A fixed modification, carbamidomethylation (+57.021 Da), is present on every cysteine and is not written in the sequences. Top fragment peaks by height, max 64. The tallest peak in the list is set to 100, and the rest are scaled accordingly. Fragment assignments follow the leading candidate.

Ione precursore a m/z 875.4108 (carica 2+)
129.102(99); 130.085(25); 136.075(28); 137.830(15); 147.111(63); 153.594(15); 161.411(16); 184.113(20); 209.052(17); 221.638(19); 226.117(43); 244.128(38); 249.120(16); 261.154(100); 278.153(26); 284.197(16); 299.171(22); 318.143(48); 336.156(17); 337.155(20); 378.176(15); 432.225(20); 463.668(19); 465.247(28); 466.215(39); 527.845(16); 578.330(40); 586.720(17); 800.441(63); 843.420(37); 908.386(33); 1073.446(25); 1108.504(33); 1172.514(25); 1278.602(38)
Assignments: 147.111: y(1), 261.154: y(2), 465.247: y(4), 578.330: y(5), 1073.446: b(8), 1172.514: b(9), 129.102: y(1)-H2O, 130.085: y(1)-NH3, 244.128: y(2)-NH3, 908.386: b(7)-CH4SO, 1108.504: b(9)-CH4SO, 843.420: p-CH4SO 2+, 432.225: internal LGFN, 136.075: imm. Y
Peptide: RFEM[Oxidation]YNDTVLGFNK
Match confidence: 90%
Next best: none close
Molecular formula: C78H116N20O24S
Intensity explained: 53%
Backbone bonds with an ion: 5 of 13
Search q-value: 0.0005

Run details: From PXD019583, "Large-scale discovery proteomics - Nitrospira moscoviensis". The sample comes from Nitrospira moscoviensis. Sample conditions: run type: fraction series; strain: M-1; genome: NZ_CP011801.1; material: cells; medium: NOB mineral salts medium with nitrite; setting: membrane bioreactor, steady state; extract: soluble protein fraction, high pH reversed-phase fractionated; fraction: high pH fraction 6. Protease: trypsin. Measured on Q Exactive.